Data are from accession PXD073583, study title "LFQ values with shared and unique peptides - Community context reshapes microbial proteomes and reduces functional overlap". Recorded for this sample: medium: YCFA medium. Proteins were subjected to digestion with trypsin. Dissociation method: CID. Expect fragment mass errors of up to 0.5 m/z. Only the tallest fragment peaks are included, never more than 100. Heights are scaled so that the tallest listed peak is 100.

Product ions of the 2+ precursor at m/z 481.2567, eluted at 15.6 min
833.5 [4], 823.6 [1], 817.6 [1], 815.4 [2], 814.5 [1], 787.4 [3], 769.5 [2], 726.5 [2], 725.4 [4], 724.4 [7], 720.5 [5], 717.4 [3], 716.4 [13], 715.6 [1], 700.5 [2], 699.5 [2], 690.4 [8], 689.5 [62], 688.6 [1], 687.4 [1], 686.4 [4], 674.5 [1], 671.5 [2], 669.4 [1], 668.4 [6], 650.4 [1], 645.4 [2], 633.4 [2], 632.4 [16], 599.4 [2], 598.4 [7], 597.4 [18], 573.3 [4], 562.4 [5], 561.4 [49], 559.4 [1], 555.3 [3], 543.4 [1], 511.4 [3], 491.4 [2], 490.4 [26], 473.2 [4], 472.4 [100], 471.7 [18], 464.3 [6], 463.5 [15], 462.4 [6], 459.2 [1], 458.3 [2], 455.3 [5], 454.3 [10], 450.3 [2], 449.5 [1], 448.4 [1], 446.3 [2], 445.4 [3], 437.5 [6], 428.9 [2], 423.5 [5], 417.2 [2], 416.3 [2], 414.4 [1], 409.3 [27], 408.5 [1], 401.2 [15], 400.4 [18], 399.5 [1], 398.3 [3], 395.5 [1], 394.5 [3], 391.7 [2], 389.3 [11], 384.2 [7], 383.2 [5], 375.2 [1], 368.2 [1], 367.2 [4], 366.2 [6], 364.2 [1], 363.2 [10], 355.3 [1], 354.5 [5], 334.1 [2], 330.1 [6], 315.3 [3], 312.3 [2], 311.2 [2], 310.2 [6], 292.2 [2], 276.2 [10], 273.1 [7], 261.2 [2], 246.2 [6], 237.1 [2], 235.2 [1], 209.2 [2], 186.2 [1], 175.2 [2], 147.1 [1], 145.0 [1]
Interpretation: SGQGAATITR
Est. probability: 99%
Lower-ranked matches: n/a
Chemical formula: C38H68N14O15 | Calculated mass: 960.4989 Da | Error: -0.0 ppm | Matched intensity: 62% | Bond coverage: 8 of 9 | Protein: Simple sugar transport system ATP-binding protein (SAMN02745229_00492, A0A1M5T559) | Location: 396-405 | Taxon: Butyrivibrio fibrisolvens | Measured neutral mass: 960.499 Da | Residues whose order the peaks leave open: S1-G2
What each peak is: {"175.2": "y(1)+", "273.1": "b(3)+", "276.2": "y(2)+", "330.1": "b(4)+", "383.2": "b(5)-H2O+", "384.2": "b(5)-NH3+", "389.3": "y(3)+", "400.4": "y(8)-H2O++", "401.2": "b(5)+", "409.3": "y(8)++", "454.3": "b(6)-H2O+", "472.4": "parent-H2O++", "490.4": "y(4)+", "491.4": "y(4)+ M+1", "555.3": "b(7)-H2O+", "561.4": "y(5)+", "562.4": "y(5)+ M+1", "573.3": "b(7)+", "632.4": "y(6)+", "633.4": "y(6)+ M+1", "668.4": "b(8)-H2O+", "671.5": "y(7)-H2O+", "686.4": "b(8)+", "687.4": "b(8)+ M+1", "689.5": "y(7)+", "690.4": "y(7)+ M+1", "787.4": "b(9)+"}